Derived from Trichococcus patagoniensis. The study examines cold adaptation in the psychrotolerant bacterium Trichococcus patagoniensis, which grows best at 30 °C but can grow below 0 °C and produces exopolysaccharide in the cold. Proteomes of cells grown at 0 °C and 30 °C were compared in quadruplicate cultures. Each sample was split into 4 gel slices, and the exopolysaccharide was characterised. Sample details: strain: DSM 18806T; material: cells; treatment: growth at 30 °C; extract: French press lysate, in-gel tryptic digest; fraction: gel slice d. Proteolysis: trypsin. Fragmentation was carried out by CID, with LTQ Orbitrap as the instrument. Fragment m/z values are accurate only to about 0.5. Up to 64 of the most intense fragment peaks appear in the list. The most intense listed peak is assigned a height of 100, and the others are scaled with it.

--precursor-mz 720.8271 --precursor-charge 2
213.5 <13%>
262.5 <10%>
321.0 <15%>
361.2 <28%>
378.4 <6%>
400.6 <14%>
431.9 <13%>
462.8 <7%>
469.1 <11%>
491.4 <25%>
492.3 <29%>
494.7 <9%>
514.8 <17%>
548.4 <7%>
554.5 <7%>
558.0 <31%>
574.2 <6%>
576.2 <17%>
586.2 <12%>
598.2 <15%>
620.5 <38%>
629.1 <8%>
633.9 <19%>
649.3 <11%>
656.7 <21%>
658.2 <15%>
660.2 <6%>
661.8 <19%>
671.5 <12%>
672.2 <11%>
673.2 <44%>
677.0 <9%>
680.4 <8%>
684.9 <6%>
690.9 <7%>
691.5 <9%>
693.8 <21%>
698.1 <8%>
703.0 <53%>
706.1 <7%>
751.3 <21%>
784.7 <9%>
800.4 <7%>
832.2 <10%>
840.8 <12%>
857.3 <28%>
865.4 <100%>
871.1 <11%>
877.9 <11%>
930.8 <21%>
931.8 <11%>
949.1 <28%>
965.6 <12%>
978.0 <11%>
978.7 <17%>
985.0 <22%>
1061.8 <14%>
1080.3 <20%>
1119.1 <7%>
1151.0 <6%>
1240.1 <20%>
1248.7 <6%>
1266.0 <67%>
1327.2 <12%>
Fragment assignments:
361.2	y2
492.3	y3
751.3	y5
865.4	y6
620.5	y9 2+
576.2	b5
1080.3	b9
574.2	y4-NH3
672.2	b6-H2O
673.2	b6-NH3
832.2	b7-H2O
1248.7	b10-H2O
548.4	a5
Call: EADFINC(cam)VMWR - 0.99
Formula: C63H93N17O18S2
Mass error: +4.9 ppm
Intensity explained: 30%
Bond coverage: 5 of 10
Protein: Single-stranded DNA-binding protein (C8U37_11359, A0A2T5IIM9)
Residues whose order the peaks leave open: E1-A2, D3-I5, C7-V8, W10-R11